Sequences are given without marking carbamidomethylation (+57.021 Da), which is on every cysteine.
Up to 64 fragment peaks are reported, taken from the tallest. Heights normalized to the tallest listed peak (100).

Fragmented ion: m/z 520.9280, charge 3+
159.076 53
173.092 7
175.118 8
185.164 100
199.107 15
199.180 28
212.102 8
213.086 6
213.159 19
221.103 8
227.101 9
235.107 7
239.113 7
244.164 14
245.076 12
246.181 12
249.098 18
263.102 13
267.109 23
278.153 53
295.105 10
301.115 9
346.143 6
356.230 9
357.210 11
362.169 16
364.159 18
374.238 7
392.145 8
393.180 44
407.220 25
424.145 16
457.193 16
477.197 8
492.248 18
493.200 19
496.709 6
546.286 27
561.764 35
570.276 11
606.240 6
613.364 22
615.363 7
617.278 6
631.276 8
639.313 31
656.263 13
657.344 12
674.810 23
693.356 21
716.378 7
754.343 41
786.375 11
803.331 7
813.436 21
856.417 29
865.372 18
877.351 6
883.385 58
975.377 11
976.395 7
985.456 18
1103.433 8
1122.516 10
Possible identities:
#1 VLPEHEYFGDQVK: almost certain, 99%
Molecular formula: C72H105N17O22; Precursor mass error: +0.1 ppm; Intensity explained: 34%; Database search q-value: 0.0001; Species: Pseudomonas aeruginosa; Order not fixed by the main ion series: V1-L2, P3-E4, G9-D10, V12-K13
What each peak is: a(2) 185.164 | b(2) 213.159 | y(2) 246.181 | internal GDQ 301.115 | y(3)-H2O 356.230 | y(3)-NH3 357.210 | internal PEH 364.159 | y(3) 374.238 | internal PEHE 493.200 | y(5) 546.286 | y(9)^2 561.764 | y(10)-H2O^2 617.278 | internal PEHEY 656.263 | y(11)^2 674.810 | y(6) 693.356 | internal PEHEYF 803.331 | y(7) 856.417 | y(8) 985.456 | y(9) 1122.516

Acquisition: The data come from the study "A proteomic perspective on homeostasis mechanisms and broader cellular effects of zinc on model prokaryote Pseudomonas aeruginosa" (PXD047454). The sample was taken from Pseudomonas aeruginosa PAO1. Sample details: material: cells; medium: M9 minimal medium; time: 16 h (mid-log phase). Protease: trypsin. Spectra were acquired on Q Exactive.